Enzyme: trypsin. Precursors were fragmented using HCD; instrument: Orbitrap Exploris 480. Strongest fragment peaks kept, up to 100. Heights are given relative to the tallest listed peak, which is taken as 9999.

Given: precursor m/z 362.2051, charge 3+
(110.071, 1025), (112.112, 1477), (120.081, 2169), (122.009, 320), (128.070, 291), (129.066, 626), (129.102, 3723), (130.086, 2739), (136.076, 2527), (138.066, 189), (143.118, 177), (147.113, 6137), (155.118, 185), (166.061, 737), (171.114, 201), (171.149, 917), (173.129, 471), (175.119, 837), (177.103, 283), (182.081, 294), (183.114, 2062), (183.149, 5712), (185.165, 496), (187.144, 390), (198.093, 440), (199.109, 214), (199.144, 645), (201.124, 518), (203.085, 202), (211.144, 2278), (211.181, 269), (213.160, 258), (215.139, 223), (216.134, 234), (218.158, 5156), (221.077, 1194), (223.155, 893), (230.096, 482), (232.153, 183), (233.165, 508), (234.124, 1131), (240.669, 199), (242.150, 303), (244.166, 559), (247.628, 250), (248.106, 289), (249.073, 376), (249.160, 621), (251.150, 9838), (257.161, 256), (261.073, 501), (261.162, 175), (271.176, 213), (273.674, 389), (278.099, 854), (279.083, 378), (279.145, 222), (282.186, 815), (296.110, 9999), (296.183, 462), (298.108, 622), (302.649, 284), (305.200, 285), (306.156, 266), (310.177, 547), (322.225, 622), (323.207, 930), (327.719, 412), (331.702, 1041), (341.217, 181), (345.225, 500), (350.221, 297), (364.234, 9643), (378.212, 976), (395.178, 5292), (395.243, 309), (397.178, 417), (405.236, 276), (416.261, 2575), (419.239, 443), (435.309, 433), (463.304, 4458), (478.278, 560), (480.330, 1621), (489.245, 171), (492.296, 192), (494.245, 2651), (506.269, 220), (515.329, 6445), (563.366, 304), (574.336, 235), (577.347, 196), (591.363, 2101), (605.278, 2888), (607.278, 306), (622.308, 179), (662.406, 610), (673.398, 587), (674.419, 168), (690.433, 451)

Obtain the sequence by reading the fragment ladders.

With a charge of 3+, the precursor at m/z 362.2051 amounts to 1083.593 Da as a neutral molecule.

y series, read from the C-terminus, beginning at water plus a proton (19.018):
y1 147.113: +128.095 = K
y2 296.110: +148.997 = C(+45.99)
y3 395.178: +99.068 = V
y4 494.245: +99.067 = V
y5 622.308: +128.063 = Q
MH+ exceeds the last y ion by 462.29, corresponding to residues left unassigned

b series read N-terminus first; origin at a proton (1.007):
b2 251.150: +250.143 = a gap that may be H + L/I (this step gives no order)
b3 364.234: +113.084 = L/I
b4 463.304: +99.070 = V
b5 591.363: +128.059 = Q
b6 690.433: +99.070 = V
Step from the last b ion to MH+ less water: 376.16 = residues left unassigned

What the steps support is <250.143>LVQVVC(+45.99)K; they leave the rest open. Any L could be I.

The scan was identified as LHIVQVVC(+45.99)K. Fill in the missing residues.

LH accounts for the 250.143 gap (calc. 250.143).
Calculated mass 1083.593 Da; observed 1083.593 Da.

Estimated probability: 0.99
Matched peaks: {"H immonium": 110.071, "y1-18": 129.102, "y1-17": 130.086, "y1": 147.113, "int(VV-28)": 171.149, "int(IV-28)": 185.165, "y3^2+": 198.093, "int(VV)": 199.144, "int(IV)": 213.160, "int(VC(+45.99)-28)": 221.077, "a2": 223.155, "b4^2+": 232.153, "y4^2+": 247.628, "int(VC(+45.99))": 249.073, "b2": 251.150, "y2-18": 278.099, "y2-17": 279.083, "y2": 296.110, "b5^2+": 296.183, "int(IVQ)": 341.217, "int(HIV)": 350.221, "b3": 364.234, "y3": 395.178, "a4": 435.309, "b4": 463.304, "int(HIVQ)": 478.278, "y4": 494.245, "a5": 563.366, "b5-17": 574.336, "b5": 591.363, "y5-17": 605.278, "y5": 622.308, "b6-17": 673.398, "b6": 690.433}